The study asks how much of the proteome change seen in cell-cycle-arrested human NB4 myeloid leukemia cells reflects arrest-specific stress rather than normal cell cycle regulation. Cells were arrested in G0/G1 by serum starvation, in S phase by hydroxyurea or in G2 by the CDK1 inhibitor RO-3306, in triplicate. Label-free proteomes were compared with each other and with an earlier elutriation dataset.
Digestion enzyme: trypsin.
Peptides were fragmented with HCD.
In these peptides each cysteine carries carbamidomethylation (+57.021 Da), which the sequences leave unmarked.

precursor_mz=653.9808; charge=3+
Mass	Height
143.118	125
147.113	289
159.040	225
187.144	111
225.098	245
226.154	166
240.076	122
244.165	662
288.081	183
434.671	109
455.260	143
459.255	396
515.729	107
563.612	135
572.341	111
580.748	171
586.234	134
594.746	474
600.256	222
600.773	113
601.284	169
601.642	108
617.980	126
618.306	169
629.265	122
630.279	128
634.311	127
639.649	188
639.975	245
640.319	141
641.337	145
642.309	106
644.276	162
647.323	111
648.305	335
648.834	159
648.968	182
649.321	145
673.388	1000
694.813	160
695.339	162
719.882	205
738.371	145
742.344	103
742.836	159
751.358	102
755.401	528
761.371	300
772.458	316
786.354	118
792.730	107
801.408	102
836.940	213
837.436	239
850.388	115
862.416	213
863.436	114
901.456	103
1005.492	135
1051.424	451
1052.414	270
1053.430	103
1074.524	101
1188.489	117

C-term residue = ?
It is lysine (K).

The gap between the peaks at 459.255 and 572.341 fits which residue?
Gap: 113.086 | Match: leucine or isoleucine (L/I) | Residue mass: 113.084

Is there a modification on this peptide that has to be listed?
Yes, modified as follows: carbamylation on the N-terminus.

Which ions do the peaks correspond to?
{"y1": 147.113, "y2": 244.165, "y4": 459.255, "y5": 572.341, "y6": 673.388, "y7": 772.458, "y8 2+": 455.260, "y12 2+": 719.882, "y13 2+": 755.401, "y14 2+": 836.940, "y15 2+": 901.456, "b1": 159.040, "b2": 288.081, "b8": 1051.424, "b9": 1188.489, "b9 2+": 594.746, "b10 2+": 644.276, "b11 2+": 694.813, "y2-H2O": 226.154, "b9-NH3 2+": 586.234, "b12-H2O 2+": 742.344, "b12-NH3 2+": 742.836, "b13-NH3 2+": 786.354, "b14-NH3 2+": 850.388, "precursor-NH3 3+": 648.305, "y14 2+ M+1": 837.436}

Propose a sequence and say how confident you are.
  (carb)-DEYACRVNHVTLSQPK 0.99

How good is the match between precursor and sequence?
Calculation gives m/z 653.9829, hence an error of -3.2 ppm.

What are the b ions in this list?
b1, b2, b8, b9, b10 and b11.

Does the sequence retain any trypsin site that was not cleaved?
1 (after R6).

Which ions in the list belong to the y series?
y1, y2, y4, y5, y6, y7, y8, y12, y13, y14 and y15.